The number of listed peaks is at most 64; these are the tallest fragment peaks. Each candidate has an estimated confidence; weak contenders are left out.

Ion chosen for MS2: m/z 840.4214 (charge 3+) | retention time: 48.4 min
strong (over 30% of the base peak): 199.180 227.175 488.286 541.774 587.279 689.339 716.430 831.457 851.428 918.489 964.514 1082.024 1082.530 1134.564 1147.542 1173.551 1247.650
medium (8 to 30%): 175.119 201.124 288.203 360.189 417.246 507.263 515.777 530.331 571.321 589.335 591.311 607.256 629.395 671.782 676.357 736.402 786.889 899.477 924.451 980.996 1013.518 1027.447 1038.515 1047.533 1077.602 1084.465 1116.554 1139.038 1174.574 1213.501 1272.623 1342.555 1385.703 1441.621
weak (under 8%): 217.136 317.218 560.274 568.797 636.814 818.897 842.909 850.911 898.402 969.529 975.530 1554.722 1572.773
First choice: AVYAHFPINC(cam)VISESN(deam)SVIEIR (prob. 99%)
PTMs: carbamidomethylation on C10 and deamidation on N16
Theoretical neutral mass: 2518.2526 Da
Mass error: -4.1 ppm
Explained intensity: 46%
Protein match: Large ribosomal subunit protein uL6 (NEZAVI_LOCUS15330, A0A9P0MZ24)
Protein's organism: Nezara viridula
Interpreted peaks: 175.12 (y1), 288.20 (y2), 417.25 (y3), 530.33 (y4), 629.40 (y5), 716.43 (y6), 831.46 (y7), 918.49 (y8), 1047.53 (y9), 1134.56 (y10), 1247.65 (y11), 689.34 (b6), 899.48 (b8), 1013.52 (b9), 507.26 (b9++), 1173.55 (b10), 587.28 (b10++), 1272.62 (b11), 636.81 (b11++), 1385.70 (b12), 981.00 (y17-NH3++), 201.12 (int. IS)

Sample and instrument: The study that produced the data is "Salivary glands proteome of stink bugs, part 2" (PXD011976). In terms of species, the sample is from Nezara viridula. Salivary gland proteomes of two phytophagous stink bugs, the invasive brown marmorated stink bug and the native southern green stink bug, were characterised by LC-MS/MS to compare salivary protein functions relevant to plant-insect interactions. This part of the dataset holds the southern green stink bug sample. Sample conditions: material: salivary glands; sex and stage: mature female; extract: soluble protein extract, trypsin digest. The peptides come from proteins digested with trypsin. Spectra were acquired on Q Exactive Plus.